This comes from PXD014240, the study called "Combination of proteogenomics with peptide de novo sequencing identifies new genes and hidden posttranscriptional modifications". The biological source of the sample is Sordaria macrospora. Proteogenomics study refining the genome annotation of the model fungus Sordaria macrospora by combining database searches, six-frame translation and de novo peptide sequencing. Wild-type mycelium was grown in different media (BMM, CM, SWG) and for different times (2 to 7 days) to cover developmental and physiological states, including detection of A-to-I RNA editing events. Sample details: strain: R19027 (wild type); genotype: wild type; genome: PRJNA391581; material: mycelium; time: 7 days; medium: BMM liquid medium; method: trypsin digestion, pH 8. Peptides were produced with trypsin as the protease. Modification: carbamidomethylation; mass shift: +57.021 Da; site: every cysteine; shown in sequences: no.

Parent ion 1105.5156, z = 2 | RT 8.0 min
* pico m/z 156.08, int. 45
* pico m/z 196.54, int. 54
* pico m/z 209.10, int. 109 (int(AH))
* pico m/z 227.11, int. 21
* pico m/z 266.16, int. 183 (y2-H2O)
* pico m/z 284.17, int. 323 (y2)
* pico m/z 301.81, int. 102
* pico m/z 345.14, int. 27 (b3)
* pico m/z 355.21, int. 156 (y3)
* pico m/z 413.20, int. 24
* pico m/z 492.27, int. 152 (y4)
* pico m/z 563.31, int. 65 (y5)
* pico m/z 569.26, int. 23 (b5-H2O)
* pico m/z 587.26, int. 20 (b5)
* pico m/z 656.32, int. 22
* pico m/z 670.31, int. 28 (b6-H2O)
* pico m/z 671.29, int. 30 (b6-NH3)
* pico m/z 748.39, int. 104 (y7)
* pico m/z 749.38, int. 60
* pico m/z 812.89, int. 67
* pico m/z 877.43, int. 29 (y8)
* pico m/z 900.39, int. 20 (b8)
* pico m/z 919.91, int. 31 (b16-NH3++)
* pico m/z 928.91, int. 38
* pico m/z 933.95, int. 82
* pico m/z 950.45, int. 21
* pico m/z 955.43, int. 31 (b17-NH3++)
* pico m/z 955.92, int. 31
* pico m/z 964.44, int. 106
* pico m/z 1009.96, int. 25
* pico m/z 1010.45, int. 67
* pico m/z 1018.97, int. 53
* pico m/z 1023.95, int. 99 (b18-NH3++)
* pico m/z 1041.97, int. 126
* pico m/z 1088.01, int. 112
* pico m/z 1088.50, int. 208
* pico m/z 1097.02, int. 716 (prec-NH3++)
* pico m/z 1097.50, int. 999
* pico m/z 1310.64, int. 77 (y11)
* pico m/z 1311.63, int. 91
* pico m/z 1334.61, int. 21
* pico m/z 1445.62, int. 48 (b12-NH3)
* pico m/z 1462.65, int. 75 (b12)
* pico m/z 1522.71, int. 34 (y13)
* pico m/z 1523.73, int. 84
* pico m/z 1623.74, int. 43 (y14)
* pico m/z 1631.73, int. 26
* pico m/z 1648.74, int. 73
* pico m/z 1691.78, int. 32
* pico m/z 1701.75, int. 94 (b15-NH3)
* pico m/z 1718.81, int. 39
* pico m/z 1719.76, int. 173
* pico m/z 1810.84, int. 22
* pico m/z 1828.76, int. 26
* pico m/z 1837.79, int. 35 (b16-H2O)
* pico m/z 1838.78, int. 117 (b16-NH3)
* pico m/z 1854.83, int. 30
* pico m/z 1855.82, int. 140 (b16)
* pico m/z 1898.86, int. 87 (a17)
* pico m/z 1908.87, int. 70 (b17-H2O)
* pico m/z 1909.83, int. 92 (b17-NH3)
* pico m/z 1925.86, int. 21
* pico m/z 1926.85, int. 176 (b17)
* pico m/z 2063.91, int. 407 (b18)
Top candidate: QSEIETPDRYNEGQAHAHK
Posterior probability: 0.99
Other contenders: none close
Modifications: none
Theoretical neutral mass: 2209.0148 Da
Intensity explained: 56%
Taxon: Sordaria macrospora
Precursor neutral mass: 2209.017 Da
Residues whose order the peaks leave open: Q1-E3, I4-E5, P7-D8, R9-N11, G13-Q14